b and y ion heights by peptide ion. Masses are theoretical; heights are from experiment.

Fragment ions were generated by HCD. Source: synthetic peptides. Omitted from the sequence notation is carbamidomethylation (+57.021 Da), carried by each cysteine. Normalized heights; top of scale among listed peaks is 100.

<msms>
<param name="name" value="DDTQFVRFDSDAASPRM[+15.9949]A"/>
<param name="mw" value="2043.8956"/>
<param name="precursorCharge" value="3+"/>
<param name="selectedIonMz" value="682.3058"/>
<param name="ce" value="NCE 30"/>
<peak_mz>1397.597 1326.560 1211.533 1183.505 1124.501 1036.436 1009.474 978.431 921.409 907.928 862.405 857.404 834.377 793.375 719.841 719.350 706.304 699.302 670.307 663.784 648.313 607.236 606.270 577.276 562.754 490.244 460.167 431.706 393.191 332.109 324.660 289.142 245.626 231.061</peak_mz>
<int>5 11 3 3 8 2 5 3 12 17 13 39 14 100 45 32 4 3 40 5 68 14 2 69 2 55 14 2 2 17 3 9 11 37</int>
<annotation>"b12" "b11" "b10" "y11" "b9" "y10" "b8" "b17^2+" "y9" "y16^2+" "b7" "y15^2+" "y8" "y14^2+" "y13^2+" "y7" "b6" "b12^2+" "y12^2+" "b11^2+" "y6" "b5" "b10^2+" "y5" "b9^2+" "y4" "b4" "b7^2+" "y3" "b3" "y6^2+" "y5^2+" "y4^2+" "b2"</annotation>
</msms>

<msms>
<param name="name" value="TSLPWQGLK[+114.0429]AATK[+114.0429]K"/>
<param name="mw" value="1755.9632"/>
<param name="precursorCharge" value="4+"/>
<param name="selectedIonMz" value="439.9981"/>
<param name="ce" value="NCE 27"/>
<peak_mz>1172.675 1044.616 987.595 874.510 728.407 679.881 632.373 586.841 585.303 561.336 523.635 522.812 494.301 490.298 485.940 437.759 399.224 389.251 329.870 316.690 302.171 281.171 245.653 189.087 147.113</peak_mz>
<int>2 3 2 14 37 10 100 7 11 55 7 64 42 47 32 56 14 21 2 2 9 2 2 36 16</int>
<annotation>"y9" "y8" "y7" "y6" "y11^2+" "y10^2+" "y5" "y9^2+" "b5" "y4" "y12^3+" "y8^2+" "y7^2+" "y3" "y11^3+" "y6^2+" "b4" "y2" "y7^3+" "y5^2+" "b3" "y4^2+" "y3^2+" "b2" "y1"</annotation>
</msms>

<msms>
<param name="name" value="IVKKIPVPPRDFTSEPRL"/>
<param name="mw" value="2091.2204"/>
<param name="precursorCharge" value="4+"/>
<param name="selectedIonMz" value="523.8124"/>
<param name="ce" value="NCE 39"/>
<peak_mz>964.473 876.494 849.446 812.446 755.904 707.378 702.378 657.844 609.317 582.434 560.791 469.350 438.898 438.307 389.781 385.256 341.255 340.247 288.203 213.160 132.102</peak_mz>
<int>3 3 4 5 30 4 2 100 25 9 4 10 4 2 1 64 3 3 1 6 3</int>
<annotation>"y8" "y15^2+" "y7" "y14^2+" "y13^2+" "y12^2+" "y6" "y11^2+" "y10^2+" "b5" "y9^2+" "b4" "y11^3+" "b8^2+" "b7^2+" "y3" "b3" "b6^2+" "y2" "b2" "y1"</annotation>
</msms>

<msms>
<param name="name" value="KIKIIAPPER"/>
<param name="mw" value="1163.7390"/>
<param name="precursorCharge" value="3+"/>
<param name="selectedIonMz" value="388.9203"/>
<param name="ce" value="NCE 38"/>
<peak_mz>795.472 682.388 667.487 569.304 498.267 483.365 401.214 370.281 304.162 249.637 242.186 201.111 175.119</peak_mz>
<int>2 4 1 22 75 4 100 4 7 23 14 3 54</int>
<annotation>"y7" "y6" "b6" "y5" "y4" "b4" "y3" "b3" "y2" "y4^2+" "b2" "y3^2+" "y1"</annotation>
</msms>

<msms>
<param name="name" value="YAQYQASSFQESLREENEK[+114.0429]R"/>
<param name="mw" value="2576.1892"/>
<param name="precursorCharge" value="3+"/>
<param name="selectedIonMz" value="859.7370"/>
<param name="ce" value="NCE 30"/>
<peak_mz>1207.570 1172.052 1108.022 1026.491 962.461 926.943 918.428 883.427 839.911 789.385 766.377 725.325 702.347 660.342 654.288 637.826 594.310 537.768 526.230 417.257 363.166 235.108 175.119</peak_mz>
<int>5 11 74 74 100 71 8 27 15 2 8 3 5 4 4 7 1 2 8 12 47 23 6</int>
<annotation>"y19^2+" "y18^2+" "y17^2+" "y16^2+" "y15^2+" "y14^2+" "y6" "y13^2+" "y12^2+" "y5" "y11^2+" "b6" "y10^2+" "y4" "b5" "y9^2+" "y8^2+" "y7^2+" "b4" "y2" "b3" "b2" "y1"</annotation>
</msms>

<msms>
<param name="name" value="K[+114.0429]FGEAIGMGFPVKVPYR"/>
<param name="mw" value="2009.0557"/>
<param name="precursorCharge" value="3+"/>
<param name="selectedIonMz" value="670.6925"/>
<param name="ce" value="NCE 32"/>
<peak_mz>1363.755 1250.671 1193.650 1152.551 1062.609 884.466 858.520 817.420 810.932 782.421 761.467 760.399 717.900 682.381 662.398 647.315 625.839 597.329 576.278 534.303 531.808 503.298 447.235 435.235 429.763 390.214 331.703 175.119</peak_mz>
<int>4 24 6 11 22 28 100 17 64 8 15 13 16 10 39 6 25 7 4 21 8 7 8 33 32 13 4 12</int>
<annotation>"y12" "y11" "y10" "b10" "y9" "y16^2+" "y7" "b7" "y15^2+" "y14^2+" "y6" "b6" "y13^2+" "y12^2+" "y5" "b5" "y11^2+" "y10^2+" "b4" "y4" "y9^2+" "y8^2+" "b3" "y3" "y7^2+" "b2" "y5^2+" "y1"</annotation>
</msms>

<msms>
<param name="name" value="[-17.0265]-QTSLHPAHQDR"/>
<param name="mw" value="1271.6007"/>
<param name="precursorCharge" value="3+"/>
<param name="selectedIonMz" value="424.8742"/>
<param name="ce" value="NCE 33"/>
<peak_mz>860.412 723.353 718.352 647.315 626.300 555.263 550.262 530.768 487.252 430.710 418.204 362.180 313.654 300.119 290.146 278.135 213.087 175.119</peak_mz>
<int>2 100 9 3 38 43 20 9 2 37 60 97 20 2 14 57 6 39</int>
<annotation>"y7" "y6" "b7" "b6" "y5" "y4" "b5" "y9^2+" "y8^2+" "y7^2+" "y3" "y6^2+" "y5^2+" "b3" "y2" "y4^2+" "b2" "y1"</annotation>
</msms>

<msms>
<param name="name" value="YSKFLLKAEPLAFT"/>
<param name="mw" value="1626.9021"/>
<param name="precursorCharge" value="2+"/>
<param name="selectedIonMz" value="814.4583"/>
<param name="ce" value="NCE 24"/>
<peak_mz>1361.783 1290.746 1249.719 1102.651 1080.609 989.567 951.566 880.529 876.483 754.929 752.434 732.927 689.411 681.395 677.350 645.876 639.350 548.308 526.266 379.198 267.134</peak_mz>
<int>22 9 13 9 26 9 9 4 13 100 22 9 9 61 4 13 13 26 13 9 30</int>
<annotation>"b12" "b11" "y11" "y10" "b9" "y9" "b8" "b7" "y8" "b13^2+" "b6" "y13^2+" "y12^2+" "b12^2+" "y6" "b11^2+" "b5" "y5" "b4" "b3" "y2"</annotation>
</msms>

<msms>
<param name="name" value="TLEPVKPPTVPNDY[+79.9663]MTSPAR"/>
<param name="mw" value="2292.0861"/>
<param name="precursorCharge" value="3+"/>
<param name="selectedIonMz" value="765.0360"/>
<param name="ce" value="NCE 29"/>
<peak_mz>1625.703 1231.481 1134.429 1062.619 1020.386 975.950 975.463 963.551 905.359 877.403 813.355 662.329 616.244 567.718 531.289 430.241 344.182 343.209 215.139 175.119</peak_mz>
<int>4 30 8 18 10 34 35 4 13 8 65 9 100 3 10 6 12 13 45 3</int>
<annotation>"y14" "y10" "y9" "b10" "y8" "b17^2+" "y17^2+" "b9" "y7" "y15^2+" "y14^2+" "y6" "y10^2+" "y9^2+" "y5" "y4" "b3" "y3" "b2" "y1"</annotation>
</msms>

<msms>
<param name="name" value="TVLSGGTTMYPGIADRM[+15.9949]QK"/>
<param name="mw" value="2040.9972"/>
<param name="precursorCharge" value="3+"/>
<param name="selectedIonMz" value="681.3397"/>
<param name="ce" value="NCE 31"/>
<peak_mz>1426.682 1325.634 1194.594 1031.530 934.477 921.448 877.456 864.906 821.390 792.879 764.372 713.844 693.335 663.321 597.800 578.308 516.269 439.232 401.239 314.207 289.658 275.171 201.123 147.113</peak_mz>
<int>1 4 13 55 5 26 2 32 24 8 15 10 4 6 12 7 20 1 3 11 1 2 100 5</int>
<annotation>"y12" "y11" "y10" "y9" "y8" "y17^2+" "y7" "y16^2+" "y15^2+" "y14^2+" "y6" "y12^2+" "y5" "y11^2+" "y10^2+" "y4" "y9^2+" "y7^2+" "b4" "b3" "y4^2+" "y2" "b2" "y1"</annotation>
</msms>

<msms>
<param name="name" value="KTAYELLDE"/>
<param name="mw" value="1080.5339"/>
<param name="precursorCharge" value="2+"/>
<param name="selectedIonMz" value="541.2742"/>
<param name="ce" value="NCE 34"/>
<peak_mz>934.488 819.461 706.377 593.293 489.255 464.250 376.171 301.187 297.150 263.087 230.150 148.060</peak_mz>
<int>12 18 36 18 2 6 4 3 1 74 6 100</int>
<annotation>"b8" "b7" "b6" "b5" "y4" "b4" "y3" "b3" "b5^2+" "y2" "b2" "y1"</annotation>
</msms>